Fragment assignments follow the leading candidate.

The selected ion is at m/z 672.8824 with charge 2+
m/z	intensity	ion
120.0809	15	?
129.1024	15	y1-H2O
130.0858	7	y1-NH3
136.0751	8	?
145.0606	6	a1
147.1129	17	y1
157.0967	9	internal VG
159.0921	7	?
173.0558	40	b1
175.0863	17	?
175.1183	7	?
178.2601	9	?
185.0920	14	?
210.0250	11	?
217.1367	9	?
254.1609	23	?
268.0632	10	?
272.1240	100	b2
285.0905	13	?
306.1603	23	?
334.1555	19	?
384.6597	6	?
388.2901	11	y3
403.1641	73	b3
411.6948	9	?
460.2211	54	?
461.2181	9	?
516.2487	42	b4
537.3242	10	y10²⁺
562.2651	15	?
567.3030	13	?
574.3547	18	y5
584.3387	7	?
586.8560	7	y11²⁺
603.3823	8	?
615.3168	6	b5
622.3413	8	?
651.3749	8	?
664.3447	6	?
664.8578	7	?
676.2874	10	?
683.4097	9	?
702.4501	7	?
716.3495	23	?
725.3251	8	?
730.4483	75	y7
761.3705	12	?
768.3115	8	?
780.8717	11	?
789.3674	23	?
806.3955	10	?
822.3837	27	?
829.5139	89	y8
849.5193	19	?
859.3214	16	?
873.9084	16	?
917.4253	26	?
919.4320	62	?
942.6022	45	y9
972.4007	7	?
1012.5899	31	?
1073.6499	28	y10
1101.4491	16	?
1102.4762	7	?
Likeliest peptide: [Carbamyl]-EVMIVGVGEKIK (confidence 90%)
Modified residues: carbamylation on the N-terminus; Chemical formula: C59H105N15O18S; Calculated monoisotopic mass: 1343.7483 Da; Explained intensity: 47%; Backbone bonds with an ion: 8 of 11; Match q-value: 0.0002; Protein match: ATP synthase F(1) complex subunit gamma, mitochondrial (Atp5f1c, Q91VR2); Species: Mus musculus

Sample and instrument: The sample originates from Mus musculus. Experimental condition: material: kidney; time: adult; extract: 80S ribosome (monosome) proteins. The sample was digested using trypsin. Instrument and fragmentation method: Orbitrap Fusion Lumos, HCD.